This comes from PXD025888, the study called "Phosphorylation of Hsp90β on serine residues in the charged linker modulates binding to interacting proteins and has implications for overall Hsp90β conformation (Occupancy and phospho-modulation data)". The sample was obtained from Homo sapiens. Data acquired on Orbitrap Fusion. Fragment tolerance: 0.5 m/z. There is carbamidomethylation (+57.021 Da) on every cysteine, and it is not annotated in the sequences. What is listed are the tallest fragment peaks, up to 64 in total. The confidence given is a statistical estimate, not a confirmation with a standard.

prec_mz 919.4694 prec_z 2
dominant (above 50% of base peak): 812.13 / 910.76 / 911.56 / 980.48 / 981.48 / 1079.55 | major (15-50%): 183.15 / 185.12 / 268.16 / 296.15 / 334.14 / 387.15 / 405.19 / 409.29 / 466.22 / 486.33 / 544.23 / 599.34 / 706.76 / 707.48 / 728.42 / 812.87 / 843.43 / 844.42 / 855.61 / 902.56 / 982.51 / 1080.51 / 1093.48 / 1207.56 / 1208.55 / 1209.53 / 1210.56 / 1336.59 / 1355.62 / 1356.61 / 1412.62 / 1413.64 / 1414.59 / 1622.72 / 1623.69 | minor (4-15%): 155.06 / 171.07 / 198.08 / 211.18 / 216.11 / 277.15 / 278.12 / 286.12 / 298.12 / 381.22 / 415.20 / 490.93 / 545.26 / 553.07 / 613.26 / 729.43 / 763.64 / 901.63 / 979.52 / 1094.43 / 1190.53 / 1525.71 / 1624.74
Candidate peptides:
1. QSPLGFEVHDEITVTR(+10) [0.99]
Modified residues: a heavy SILAC label on R16
Theoretical neutral mass: 1836.9245 Da
Matched intensity: 67%
Bonds covered: 14 of 15
Taxon: Homo sapiens
Stretches of unproven order: T13-V14
Matched peaks: 185.12: y_1; 198.08: b_2-H2O; 216.11: b_2; 268.16: y_2-H2O; 286.12: y_2; 296.15: b_3-NH3; 409.29: b_4-NH3; 466.22: b_5-NH3; 486.33: y_4; 490.93: y_8++; 599.34: y_5; 613.26: b_6-NH3; 706.76: y_12++; 728.42: y_6; 729.43: y_6 M+1; 763.64: y_13++; 812.13: y_14++; 843.43: y_7; 844.42: y_7 M+1; 855.61: y_15++; 910.76: p-H2O++; 980.48: y_8; 981.48: y_8 M+1; 1079.55: y_9; 1080.51: y_9 M+1; 1093.48: b_10-NH3; 1094.43: b_10-NH3 M+1; 1190.53: y_10-H2O; 1208.55: y_10; 1209.53: y_10 M+1; 1355.62: y_11; 1412.62: y_12; 1413.64: y_12 M+1; 1525.71: y_13; 1622.72: y_14; 1623.69: y_14 M+1